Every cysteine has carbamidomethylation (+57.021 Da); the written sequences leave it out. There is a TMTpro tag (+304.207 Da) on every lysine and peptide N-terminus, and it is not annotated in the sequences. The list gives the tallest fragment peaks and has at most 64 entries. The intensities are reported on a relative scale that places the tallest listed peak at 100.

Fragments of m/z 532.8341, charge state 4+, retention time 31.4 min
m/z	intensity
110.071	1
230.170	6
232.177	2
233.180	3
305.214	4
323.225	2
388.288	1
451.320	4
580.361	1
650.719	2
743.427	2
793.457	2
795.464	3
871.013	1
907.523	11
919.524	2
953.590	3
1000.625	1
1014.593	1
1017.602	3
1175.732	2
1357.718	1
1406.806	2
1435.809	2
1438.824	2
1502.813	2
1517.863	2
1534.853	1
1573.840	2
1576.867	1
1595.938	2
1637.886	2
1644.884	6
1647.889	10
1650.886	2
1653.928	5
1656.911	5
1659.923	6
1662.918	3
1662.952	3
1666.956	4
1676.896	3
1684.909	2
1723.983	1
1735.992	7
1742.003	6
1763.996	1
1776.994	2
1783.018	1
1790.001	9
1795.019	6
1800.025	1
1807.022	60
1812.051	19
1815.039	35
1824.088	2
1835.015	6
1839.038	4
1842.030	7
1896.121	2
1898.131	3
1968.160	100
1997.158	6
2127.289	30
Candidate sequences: {"TKDKYEK": 0.90}
Modifications: only the fixed ones
Calculated monoisotopic mass: 2127.3046 Da
Precursor mass error: +1.3 ppm
Explained intensity: 4%
Bonds covered: 4 of 6
From protein: Protein kinase C and casein kinase substrate in neurons 2 protein (Pacsin2, Q9QY17)
Residues: 204-210
Species: Rattus norvegicus
Order not fixed by the main ion series: T1-D3
Assigned peaks: 451.320 is y1; 305.214 is whole tag; 953.590 is b3; 743.427 is y3; 1175.732 is y4; 580.361 is y2

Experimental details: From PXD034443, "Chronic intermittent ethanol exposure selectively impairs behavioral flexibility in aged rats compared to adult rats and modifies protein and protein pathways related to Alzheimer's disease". Origin (species): Rattus norvegicus. Experimental condition: material: hippocampus; time: aged (70 weeks old at start); tmt mix: ethanol gavage and water gavage rats; fraction: 15. Enzyme: trypsin. For these measurements the instrument was Q Exactive HF.